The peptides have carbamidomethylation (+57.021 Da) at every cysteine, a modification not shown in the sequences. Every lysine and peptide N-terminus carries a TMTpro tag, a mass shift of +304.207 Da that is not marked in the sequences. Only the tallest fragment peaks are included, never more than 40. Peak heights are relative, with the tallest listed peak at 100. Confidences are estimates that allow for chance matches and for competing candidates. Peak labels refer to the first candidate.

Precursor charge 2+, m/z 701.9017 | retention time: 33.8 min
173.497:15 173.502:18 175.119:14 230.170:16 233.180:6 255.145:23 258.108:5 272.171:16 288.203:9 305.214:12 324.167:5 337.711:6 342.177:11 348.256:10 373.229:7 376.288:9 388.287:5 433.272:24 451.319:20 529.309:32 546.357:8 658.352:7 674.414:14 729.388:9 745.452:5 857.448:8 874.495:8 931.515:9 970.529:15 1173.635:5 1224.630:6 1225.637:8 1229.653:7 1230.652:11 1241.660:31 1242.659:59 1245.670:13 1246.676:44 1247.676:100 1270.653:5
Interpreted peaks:
175.119 y1
272.171 y2
529.309 y5
658.352 y6
729.388 y7
857.448 y8
970.529 y9
433.272 b1
546.357 b2
674.414 b3
745.452 b4
874.495 b5
931.515 b6
255.145 y2-NH3
342.177 y3-NH3
258.108 internal AEG
305.214 tag ion
Sequences that fit:
- QLQAEGLSPR	confident
Modifications: only the fixed ones; Chemical formula: C54[13C]7H104N16[15N]2O19; Error: -0.9 ppm; Share of listed intensity explained: 35%; Precursor neutral mass: 1401.789 Da; Order not fixed by the main ion series: L7-S8

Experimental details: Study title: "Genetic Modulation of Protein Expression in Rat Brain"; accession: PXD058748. The specimen is from Rattus norvegicus. The sample: material: whole brain. The digesting enzyme was trypsin. Spectra were recorded on Orbitrap Fusion using HCD fragmentation.